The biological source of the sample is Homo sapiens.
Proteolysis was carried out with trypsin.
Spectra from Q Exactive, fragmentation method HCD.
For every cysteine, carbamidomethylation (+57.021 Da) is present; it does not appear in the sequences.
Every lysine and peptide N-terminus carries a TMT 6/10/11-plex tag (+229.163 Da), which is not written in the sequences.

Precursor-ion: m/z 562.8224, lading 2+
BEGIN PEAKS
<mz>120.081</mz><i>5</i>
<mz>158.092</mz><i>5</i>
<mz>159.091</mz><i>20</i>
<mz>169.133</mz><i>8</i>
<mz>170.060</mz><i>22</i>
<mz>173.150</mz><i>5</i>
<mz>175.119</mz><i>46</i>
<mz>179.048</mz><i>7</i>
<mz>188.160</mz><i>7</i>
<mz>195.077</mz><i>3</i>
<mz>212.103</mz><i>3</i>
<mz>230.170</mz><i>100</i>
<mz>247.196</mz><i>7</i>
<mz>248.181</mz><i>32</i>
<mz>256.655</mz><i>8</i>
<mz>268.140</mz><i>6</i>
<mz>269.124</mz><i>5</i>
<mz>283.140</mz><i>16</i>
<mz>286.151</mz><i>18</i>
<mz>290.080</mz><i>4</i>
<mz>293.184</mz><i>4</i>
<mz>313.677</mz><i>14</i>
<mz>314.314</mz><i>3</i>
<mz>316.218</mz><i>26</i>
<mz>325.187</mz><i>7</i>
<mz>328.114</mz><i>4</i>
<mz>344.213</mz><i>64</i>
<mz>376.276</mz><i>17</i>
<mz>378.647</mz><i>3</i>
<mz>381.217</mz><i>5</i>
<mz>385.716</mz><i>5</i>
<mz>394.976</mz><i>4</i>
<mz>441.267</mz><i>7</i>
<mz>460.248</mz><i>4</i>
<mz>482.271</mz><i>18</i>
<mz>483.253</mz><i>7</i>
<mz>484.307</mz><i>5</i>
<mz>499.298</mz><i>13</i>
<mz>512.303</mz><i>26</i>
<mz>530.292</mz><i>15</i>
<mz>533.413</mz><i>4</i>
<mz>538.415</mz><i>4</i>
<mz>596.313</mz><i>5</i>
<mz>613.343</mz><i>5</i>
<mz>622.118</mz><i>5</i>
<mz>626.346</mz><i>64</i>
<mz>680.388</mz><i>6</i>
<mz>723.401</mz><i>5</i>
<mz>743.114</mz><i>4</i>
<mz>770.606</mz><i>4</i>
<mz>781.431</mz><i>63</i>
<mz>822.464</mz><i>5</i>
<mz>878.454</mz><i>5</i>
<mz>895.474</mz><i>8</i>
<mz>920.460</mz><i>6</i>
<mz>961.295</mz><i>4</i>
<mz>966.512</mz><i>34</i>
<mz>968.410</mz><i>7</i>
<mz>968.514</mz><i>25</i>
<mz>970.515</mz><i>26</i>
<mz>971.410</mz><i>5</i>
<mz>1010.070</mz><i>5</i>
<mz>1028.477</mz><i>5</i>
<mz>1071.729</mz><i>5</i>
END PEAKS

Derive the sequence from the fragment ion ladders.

Neutral mass 1123.630 Da (precursor m/z 562.8224, 2+).

Beginning at water plus a proton (19.018), read the y ions from the C-terminus:
y1 175.119: +156.101 = R
y 499.298: +324.179 = a gap (residues unknown)
y 613.343: +114.045 = N
y 781.431: +168.088 = a gap (could be A + P, in either order)
The last y ion falls 343.21 short of MH+, which corresponds to N with the terminal +229.16

The b series is read from the N-terminus and starts from a proton (1.007):
b1 344.213: +343.206 = N with the terminal +229.16
b2 441.267: +97.054 = P
b3 512.303: +71.036 = A
b4 626.346: +114.043 = N
b5 723.401: +97.055 = P
b6 822.464: +99.063 = V
Remaining mass between the last b ion and MH+ - H2O: 284.16 = a gap (could be Q + R, in either order)

Across the two ladders, b 822.464 to the complement of y 175.119: 128.06 = Q

The peptide NPANPVQR is the match, with a theoretical mass of 1123.630 Da.

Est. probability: 0.99
Fragment annotation: y1 175.119, y4 499.298, y5 613.343, y7 781.431, b1 344.213, b2 441.267, b3 512.303, b4 626.346, b5 723.401, b6 822.464, y1-NH3 158.092, y2-NH3 286.151, y4-NH3 482.271, y5-NH3 596.313, a1 316.218, a3 484.307, internal NP 212.103, internal PAN 283.140, internal PVQ 325.187, intact tag 230.170